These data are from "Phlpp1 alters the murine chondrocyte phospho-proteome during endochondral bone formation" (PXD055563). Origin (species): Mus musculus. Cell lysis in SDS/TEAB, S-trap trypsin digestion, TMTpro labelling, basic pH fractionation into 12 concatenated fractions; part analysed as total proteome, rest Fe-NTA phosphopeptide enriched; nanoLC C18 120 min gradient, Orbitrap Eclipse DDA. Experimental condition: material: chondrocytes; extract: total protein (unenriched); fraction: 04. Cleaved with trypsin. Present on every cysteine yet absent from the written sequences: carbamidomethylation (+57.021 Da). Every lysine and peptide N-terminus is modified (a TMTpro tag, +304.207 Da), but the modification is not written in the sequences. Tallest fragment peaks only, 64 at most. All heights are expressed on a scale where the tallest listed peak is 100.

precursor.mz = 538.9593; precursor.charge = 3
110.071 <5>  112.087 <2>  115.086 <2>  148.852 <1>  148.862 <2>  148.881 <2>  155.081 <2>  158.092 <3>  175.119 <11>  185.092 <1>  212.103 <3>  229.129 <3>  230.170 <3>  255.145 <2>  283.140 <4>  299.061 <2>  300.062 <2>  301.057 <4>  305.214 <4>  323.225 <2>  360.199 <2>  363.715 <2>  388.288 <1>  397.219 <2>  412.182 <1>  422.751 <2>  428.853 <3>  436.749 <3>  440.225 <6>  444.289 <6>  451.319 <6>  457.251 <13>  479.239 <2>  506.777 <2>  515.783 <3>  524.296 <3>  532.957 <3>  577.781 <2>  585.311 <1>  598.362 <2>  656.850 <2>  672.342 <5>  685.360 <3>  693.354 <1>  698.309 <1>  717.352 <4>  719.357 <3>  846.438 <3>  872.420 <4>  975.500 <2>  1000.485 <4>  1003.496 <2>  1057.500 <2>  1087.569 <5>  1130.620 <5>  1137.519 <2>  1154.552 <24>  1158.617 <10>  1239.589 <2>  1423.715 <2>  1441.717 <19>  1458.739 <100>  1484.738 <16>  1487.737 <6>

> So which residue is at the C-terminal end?
Arginine, i.e. R.

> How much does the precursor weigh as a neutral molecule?
Mass (neutral) 1613.856 Da, computed as (m/z − 1.00728) × 3.

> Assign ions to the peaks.
175.119 is y1 | 360.199 is y4 | 457.251 is y5 | 229.129 is y5^2 | 585.311 is y6 | 672.342 is y7 | 872.420 is y9 | 1000.485 is y10 | 1057.500 is y11 | 1154.552 is y12 | 577.781 is y12^2 | 436.749 is b5^2 | 515.783 is b7^2 | 1158.617 is b8 | 656.850 is b10^2 | 685.360 is b11^2 | 158.092 is y1-NH3 | 440.225 is y5-NH3 | 1137.519 is y12-NH3 | 598.362 is b3-NH3 | 363.715 is b4-NH3^2 | 506.777 is b7-H2O^2 | 1423.715 is b12-NH3 | 1130.620 is a8 | 532.957 is parent-H2O^3 | 212.103 is internal PGG | 283.140 is internal PGQ | 412.182 is internal PGQE | 112.087 is imm. R-NH3 | 305.214 is intact tag

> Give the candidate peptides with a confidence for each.
RPGQEASQPGGAR
Confidence in the match: 0.99
Runners-up: n/a

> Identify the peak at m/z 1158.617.
The ion at m/z 1158.617 is b8, corresponding to the first 8 residues (RPGQEASQ), charge 1+.

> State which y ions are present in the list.
y1, y4, y5, y6, y7, y9, y10, y11 and y12.

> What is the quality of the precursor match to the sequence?
The calculated m/z comes out at 538.9592, for an error of +0.1 ppm.

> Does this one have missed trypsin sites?
No missed cleavages.